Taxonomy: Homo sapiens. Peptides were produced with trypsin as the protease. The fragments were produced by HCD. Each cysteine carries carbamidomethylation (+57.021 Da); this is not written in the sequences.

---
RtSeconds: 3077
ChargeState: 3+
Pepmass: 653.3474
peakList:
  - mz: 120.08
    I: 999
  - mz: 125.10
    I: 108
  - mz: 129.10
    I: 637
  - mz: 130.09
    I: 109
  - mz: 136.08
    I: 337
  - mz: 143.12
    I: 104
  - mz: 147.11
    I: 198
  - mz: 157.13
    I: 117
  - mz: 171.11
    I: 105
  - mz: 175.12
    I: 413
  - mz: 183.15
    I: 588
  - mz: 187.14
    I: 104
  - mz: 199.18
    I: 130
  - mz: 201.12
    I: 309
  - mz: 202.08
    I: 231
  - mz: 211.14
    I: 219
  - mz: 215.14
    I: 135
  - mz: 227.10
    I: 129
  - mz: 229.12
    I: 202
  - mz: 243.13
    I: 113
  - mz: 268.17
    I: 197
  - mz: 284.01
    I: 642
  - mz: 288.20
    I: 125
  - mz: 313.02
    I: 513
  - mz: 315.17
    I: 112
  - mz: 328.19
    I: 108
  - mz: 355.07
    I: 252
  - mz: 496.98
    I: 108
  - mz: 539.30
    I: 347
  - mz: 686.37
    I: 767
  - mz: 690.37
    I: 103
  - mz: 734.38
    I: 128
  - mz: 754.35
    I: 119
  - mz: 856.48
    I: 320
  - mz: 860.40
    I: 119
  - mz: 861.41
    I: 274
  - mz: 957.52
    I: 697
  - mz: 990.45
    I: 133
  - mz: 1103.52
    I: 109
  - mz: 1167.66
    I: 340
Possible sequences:
  QADFVQTPITGIFGGHIR with an M+1 precursor - high, 90%
Matched intensity: 38% | Protein match: Ubiquitin carboxyl-terminal hydrolase 10 (USP10, Q14694) | Observed mass: 1957.020 Da (M+1 peak) | Residues whose order the peaks leave open: Q1-T7, P8-I9, G11-I12, G14-H16
Peaks accounted for: 175.12 (y1), 288.20 (y2), 539.30 (y5), 686.37 (y6), 856.48 (y8), 957.52 (y9), 1167.66 (y11), 690.37 (y13-NH3++), 120.08 (immonium F)